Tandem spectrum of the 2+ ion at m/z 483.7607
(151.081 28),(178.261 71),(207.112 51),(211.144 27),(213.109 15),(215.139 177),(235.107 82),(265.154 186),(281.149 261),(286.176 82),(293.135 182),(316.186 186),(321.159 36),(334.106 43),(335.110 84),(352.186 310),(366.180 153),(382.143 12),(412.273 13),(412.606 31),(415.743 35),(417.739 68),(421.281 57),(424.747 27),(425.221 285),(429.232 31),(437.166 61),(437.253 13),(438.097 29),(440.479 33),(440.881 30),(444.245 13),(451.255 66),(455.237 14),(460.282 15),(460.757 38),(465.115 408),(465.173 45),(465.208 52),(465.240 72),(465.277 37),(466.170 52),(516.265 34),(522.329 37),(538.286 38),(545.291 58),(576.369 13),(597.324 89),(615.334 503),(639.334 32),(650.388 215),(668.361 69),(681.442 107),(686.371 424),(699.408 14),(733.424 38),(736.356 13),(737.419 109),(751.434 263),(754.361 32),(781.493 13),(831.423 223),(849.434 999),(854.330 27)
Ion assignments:
281.15: y(2) +YV
352.19: y(3) +A
451.26: y(4) +V
538.29: y(5) +S
639.33: y(6) +T
754.36: y(7) +D
429.23: b(4)
516.27: b(5) +S
615.33: b(6) +V
686.37: b(7) +A
849.43: b(8) +Y
736.36: y(7)-18
597.32: b(6)-18
668.36: b(7)-18
831.42: b(8)-18
207.11: int. AY-28
235.11: int. AY
Leading candidate: VLDTSVAYV (prob. 99%)
PTMs: none | Calculated mass: 965.5070 Da | Precursor error: -0.1 ppm | Backbone bonds with an ion: 7 of 8 | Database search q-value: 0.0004 | Protein match: Kinesin-like protein KIF1A (KIF1A, Q12756) | Taxon: Homo sapiens

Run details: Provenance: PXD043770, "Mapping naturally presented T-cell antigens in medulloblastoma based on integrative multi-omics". Taxon: Homo sapiens. Conditions of this sample: material: brain tumor tissue; clinical group: medulloblastoma; extract: HLA class I immunoprecipitation (W6/32). No protease step here; the peptides were measured undigested. MS/MS on Orbitrap Fusion Lumos, fragmentation by CID.